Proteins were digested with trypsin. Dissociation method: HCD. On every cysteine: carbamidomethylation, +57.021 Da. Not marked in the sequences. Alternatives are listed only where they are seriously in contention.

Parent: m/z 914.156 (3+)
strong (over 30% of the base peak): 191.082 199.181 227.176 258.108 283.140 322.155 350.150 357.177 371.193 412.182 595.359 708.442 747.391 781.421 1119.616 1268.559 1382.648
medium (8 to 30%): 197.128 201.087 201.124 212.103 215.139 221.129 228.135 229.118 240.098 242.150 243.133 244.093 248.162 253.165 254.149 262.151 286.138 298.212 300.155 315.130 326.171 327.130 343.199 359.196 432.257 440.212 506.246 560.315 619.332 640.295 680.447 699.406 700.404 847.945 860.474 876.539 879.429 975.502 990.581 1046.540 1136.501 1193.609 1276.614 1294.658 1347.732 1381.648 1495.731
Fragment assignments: b6 708.442 | y7 747.391 | b10 1119.616 | internal-NEI 357.177 | internal-PANE 412.182 | b5 595.359 | internal-PAN 283.140 | internal-GALE 371.193 | internal-PANEID 640.295 | b12 1347.732 | y10 1046.540 | a6 680.447 | y2 248.162 | y8 860.474 | b2-17 253.165 | y4 506.246 | y5 619.332 | b8 876.539 | b9 990.581 | internal-ADI 300.155 | y9 975.502 | internal-PEV 326.171 | b10^2 560.315 | y11 1193.609 | y3-18 359.196 | internal-ANE 315.130 | internal-IGA 242.150 | y12 1294.658
Best match: IRPEVIPANEIDVTFADIGALEETK
Probability: 99%
PTMs: none
Molecular formula: C122H198N30O41
Share of listed intensity explained: 42%
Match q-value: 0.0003
Measured neutral mass: 2739.446 Da
Order taken from the database: I1-V5, P7-A8, I11-D12, G19-A20, T24-K25